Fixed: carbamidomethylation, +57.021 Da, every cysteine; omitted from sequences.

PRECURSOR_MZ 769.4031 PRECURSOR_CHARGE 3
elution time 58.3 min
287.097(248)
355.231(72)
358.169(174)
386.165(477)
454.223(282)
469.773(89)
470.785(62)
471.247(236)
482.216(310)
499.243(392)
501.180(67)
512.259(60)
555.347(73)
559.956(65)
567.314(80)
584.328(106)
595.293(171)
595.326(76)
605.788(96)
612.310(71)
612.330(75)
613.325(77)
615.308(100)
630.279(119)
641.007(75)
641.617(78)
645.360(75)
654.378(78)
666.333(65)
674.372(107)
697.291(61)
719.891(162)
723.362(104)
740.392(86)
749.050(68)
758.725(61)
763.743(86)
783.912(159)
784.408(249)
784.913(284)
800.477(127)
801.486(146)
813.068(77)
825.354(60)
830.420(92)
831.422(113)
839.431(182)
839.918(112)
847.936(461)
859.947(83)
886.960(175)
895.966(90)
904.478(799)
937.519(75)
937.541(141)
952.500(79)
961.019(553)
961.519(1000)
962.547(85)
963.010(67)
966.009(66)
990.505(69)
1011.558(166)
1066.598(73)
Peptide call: DGNVLLQEMQIQHPTASLIAK - very likely, 90%
Modified residues: none
Chemical formula: C100H168N28O32S
Explained intensity: 62%
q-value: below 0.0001
Precursor neutral mass: 2305.187 Da
Residues whose order the peaks leave open: D1-N3, E8-Q12, P14-K21
Explained peaks: 800.48 y8, 937.54 y9 +H, 783.91 y14++, 847.94 y15++ +Q, 904.48 y16++ +L, 961.02 y17++ +L, 287.10 b3 +DGN, 386.17 b4 +V, 499.24 b5 +L, 612.33 b6 +L, 740.39 b7 +Q, 645.36 y12-NH3++, 839.43 y15-NH3++, 895.97 y16-NH3++, 952.50 y17-NH3++, 482.22 b5-NH3, 595.29 b6-NH3, 723.36 b7-NH3, 358.17 a4, 763.74 prec-NH3+++, 355.23 internal LLQ, 784.41 y14++ 13C, 784.91 y14++ 13C2, 961.52 y17++ 13C

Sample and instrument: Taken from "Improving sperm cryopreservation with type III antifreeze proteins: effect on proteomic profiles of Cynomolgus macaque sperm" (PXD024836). Sample conditions: organism: Macaca fascicularis; material: sperm. Digest: trypsin. MS/MS acquired on timsTOF Pro.